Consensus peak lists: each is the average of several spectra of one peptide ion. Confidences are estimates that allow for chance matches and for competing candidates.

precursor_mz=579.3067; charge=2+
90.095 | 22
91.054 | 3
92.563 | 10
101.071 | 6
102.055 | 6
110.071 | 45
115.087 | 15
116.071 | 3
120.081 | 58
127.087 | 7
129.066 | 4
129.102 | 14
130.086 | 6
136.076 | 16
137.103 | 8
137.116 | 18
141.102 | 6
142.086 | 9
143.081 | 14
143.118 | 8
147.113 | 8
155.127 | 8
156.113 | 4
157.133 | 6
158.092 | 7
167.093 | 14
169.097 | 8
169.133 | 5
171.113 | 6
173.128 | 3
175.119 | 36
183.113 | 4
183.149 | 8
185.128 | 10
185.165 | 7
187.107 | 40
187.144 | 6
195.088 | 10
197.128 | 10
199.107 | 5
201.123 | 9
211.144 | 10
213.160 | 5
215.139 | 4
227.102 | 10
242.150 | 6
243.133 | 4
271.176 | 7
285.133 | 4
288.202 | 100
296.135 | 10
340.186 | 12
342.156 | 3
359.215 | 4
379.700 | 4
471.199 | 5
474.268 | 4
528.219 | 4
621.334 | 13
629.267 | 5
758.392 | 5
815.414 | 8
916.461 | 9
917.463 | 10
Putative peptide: AAVTGHFADIR, very strong
Elemental formula: C51H80N16O15
Theoretical neutral mass: 1156.5989 Da
Intensity explained: 57%
Source protein: 3-isopropylmalate dehydratase large subunit (leuC, P0A6A6)
Protein positions: 453-463
Protein's organism: Escherichia coli
Order not shown by the fragments: A8-D9
Fragment annotation: Imm-H 110.07 | a2 115.09 | Imm-F 120.08 | b2 143.08 | AV-28 internal 143.12 | y1-17 158.09 | GH-28 internal 167.09 | AV internal 171.11 | VT-28 internal 173.13 | y1 175.12 | VT-18 internal 183.11 | GH internal 195.09 | VT internal 201.12 | b3 242.15 | y2-17 271.18 | HF internal 285.13 | y2 288.20 | TGH internal 296.14 | GHF internal 342.16 | y6^2 379.70 | HFAD internal 471.20 | y4 474.27 | y5 621.33 | y6 758.39 | y7 815.41 | y8 916.46 | y8+i 917.46

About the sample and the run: Sample origin: Escherichia coli. MS2 fragmentation method: HCD.